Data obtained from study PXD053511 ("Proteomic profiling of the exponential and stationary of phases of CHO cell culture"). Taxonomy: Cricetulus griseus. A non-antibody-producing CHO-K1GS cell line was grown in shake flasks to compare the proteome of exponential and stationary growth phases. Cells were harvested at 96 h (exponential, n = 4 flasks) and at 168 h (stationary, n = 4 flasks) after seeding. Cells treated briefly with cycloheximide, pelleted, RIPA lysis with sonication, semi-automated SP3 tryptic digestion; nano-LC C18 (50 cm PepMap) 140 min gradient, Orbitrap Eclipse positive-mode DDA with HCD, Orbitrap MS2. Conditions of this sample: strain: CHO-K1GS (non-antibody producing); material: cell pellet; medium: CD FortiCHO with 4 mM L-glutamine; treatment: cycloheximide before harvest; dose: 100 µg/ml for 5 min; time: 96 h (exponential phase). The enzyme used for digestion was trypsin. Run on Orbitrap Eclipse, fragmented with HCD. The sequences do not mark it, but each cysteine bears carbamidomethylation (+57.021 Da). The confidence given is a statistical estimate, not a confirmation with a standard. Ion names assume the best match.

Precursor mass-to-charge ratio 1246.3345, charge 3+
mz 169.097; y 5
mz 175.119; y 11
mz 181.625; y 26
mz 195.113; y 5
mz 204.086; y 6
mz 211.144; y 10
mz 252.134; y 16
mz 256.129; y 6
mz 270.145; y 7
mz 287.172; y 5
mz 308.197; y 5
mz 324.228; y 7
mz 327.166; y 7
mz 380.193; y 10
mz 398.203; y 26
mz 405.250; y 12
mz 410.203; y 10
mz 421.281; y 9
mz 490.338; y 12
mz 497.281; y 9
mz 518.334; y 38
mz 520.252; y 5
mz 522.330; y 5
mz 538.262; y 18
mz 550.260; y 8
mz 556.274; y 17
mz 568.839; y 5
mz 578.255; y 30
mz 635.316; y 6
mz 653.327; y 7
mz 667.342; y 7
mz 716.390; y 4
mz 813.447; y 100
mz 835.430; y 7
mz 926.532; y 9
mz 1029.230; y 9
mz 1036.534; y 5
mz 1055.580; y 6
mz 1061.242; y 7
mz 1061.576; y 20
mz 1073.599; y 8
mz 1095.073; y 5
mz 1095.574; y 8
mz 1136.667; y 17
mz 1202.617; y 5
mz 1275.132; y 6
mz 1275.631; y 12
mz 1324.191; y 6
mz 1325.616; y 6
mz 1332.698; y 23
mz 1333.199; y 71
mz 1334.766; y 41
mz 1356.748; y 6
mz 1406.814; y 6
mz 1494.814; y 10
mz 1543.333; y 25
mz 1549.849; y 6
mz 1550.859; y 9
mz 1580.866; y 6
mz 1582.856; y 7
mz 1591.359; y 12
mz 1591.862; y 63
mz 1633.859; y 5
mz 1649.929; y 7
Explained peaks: [(252.134, "internal PAT-H2O"), (256.129, "b3"), (270.145, "internal PAT"), (308.197, "internal PPL"), (324.228, "internal PLL"), (327.166, "b4"), (398.203, "internal PATQ"), (405.250, "internal PPPL"), (410.203, "b5-H2O"), (421.281, "internal PPLL"), (518.334, "internal PPPLL"), (522.330, "internal PTPLL"), (538.262, "b6-H2O"), (556.274, "b6"), (568.839, "y12 2+"), (635.316, "b7-H2O"), (653.327, "b7"), (716.390, "y8"), (813.447, "y9"), (926.532, "y10"), (1055.580, "b11-H2O"), (1073.599, "b11"), (1136.667, "y12"), (1324.191, "y29-NH3 2+"), (1332.698, "y29 2+"), (1333.199, "y29 2+ isotope"), (1334.766, "y14"), (1549.849, "y17"), (1550.859, "y17 isotope"), (1582.856, "y34-NH3 2+"), (1591.359, "y34 2+")]
Peptide call: ASPATQPPPLLPPSATGPDATVVGSAPTPLLPPSATAAAK with a sodium ion in place of a proton (+21.982 Da); the site is not settled - 40%
Observed mass: 3735.982 Da